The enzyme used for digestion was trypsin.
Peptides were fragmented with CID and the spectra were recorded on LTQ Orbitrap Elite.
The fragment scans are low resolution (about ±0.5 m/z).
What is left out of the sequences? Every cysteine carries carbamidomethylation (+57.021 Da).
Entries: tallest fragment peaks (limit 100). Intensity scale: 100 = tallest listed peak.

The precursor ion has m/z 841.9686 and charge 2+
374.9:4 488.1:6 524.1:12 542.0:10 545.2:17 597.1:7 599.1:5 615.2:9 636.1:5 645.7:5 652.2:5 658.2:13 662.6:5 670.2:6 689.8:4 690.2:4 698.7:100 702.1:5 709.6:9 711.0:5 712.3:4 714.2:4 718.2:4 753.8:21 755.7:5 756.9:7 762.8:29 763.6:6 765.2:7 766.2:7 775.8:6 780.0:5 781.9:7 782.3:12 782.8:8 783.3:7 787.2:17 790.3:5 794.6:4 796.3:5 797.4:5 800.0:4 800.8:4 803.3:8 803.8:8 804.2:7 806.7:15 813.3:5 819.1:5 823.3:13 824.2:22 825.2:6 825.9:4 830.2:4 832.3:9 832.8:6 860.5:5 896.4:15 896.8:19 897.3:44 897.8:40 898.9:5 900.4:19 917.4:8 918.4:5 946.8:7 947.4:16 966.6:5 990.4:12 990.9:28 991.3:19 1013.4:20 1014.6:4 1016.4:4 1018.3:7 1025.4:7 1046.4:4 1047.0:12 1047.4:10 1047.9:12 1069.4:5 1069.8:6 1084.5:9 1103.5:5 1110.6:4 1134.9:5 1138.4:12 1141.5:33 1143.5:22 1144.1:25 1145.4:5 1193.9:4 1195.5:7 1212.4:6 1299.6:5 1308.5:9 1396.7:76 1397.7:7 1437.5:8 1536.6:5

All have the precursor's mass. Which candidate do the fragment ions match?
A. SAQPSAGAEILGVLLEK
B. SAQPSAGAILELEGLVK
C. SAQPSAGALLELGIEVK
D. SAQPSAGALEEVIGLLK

Result: C, SAQPSAGALLELGIEVK.

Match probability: 0.99
Fragment annotation:
y4 488.1
b6-H2O 524.1
b6 542.0
y5 545.2
b7 599.1
b8-H2O 652.2
y6 658.2
b8 670.2
y14++ 698.7
y15-H2O++ 753.8
y15++ 762.8
b9-H2O 765.2
b9-NH3 766.2
b9 783.3
y7 787.2
b10 896.4
y8 900.4
y9 1013.4
y9 iso1 1014.6
b11 1025.4
y10 1084.5
b12 1138.4
y11 1141.5
y13 1299.6
b14 1308.5
y14 1396.7
y14 iso1 1397.7
b15 1437.5
b16 1536.6